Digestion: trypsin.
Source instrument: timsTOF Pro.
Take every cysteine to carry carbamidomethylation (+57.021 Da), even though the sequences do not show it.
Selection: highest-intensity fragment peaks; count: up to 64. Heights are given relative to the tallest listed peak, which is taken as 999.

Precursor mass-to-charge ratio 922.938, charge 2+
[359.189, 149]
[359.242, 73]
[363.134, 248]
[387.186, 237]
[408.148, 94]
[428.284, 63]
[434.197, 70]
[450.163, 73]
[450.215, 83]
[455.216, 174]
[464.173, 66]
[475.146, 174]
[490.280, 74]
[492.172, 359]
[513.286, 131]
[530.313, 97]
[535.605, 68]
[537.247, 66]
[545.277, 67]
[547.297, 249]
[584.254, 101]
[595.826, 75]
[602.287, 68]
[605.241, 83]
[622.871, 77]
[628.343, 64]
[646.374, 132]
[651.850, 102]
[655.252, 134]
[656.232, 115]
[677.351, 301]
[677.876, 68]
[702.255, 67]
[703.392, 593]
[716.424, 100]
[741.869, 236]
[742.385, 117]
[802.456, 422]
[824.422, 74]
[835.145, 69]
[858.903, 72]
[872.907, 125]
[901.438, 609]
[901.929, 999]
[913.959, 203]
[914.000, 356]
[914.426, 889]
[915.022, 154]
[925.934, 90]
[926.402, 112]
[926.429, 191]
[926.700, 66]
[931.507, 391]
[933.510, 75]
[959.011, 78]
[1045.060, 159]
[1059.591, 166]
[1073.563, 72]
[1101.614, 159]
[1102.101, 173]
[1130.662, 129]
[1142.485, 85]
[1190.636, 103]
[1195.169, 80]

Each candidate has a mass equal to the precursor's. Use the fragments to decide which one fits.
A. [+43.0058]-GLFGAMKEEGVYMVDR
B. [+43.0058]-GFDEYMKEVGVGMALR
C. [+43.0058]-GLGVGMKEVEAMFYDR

Choice B, [+43.0058]-GFDEYMKEVGVGMALR.

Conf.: 90%
Marked peaks: 914.426 [parent-NH3++]; 703.392 [y7]; 802.456 [y8]; 931.507 [y9]; 492.172 [b4]; 677.351 [y12++]; 547.297 [y5]; 363.134 [b3]; 741.869 [y13++]; 1059.591 [y10]; 646.374 [y6]; 872.907 [y15++]; 1190.636 [y11]; 530.313 [y10++]; 1142.485 [b9]; 595.826 [y11++]; 490.280 [y4]; 359.242 [y3]